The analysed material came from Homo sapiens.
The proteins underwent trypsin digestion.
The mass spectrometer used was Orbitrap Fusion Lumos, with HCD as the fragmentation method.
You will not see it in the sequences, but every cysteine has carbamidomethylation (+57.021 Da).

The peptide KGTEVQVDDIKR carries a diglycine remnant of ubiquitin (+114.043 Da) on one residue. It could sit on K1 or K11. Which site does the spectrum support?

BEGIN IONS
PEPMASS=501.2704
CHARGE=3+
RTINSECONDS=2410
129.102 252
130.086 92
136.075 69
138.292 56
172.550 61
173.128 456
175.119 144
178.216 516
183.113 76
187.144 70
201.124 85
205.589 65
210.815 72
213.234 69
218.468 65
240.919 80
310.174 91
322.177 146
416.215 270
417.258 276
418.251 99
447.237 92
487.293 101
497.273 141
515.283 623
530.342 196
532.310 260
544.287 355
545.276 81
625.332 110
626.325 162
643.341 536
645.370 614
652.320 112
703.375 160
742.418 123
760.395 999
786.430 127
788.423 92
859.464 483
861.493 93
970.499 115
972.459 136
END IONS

Result: site K11, KGTEVQVDDIK(+114.04)R. The signal assigned to b5 at 515.283, y4 at 645.370 and y5 at 760.395 is compatible with K11 and not with K1.

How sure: high
Peak assignments:
m/z 175.119: y1
m/z 417.258: y2
m/z 530.342: y3
m/z 645.370: y4
m/z 760.395: y5
m/z 859.464: y6
m/z 416.215: b4
m/z 515.283: b5
m/z 643.341: b6
m/z 322.177: b6++
m/z 742.418: b7
m/z 972.459: b9
m/z 970.499: y7-NH3
m/z 497.273: b5-H2O
m/z 625.332: b6-H2O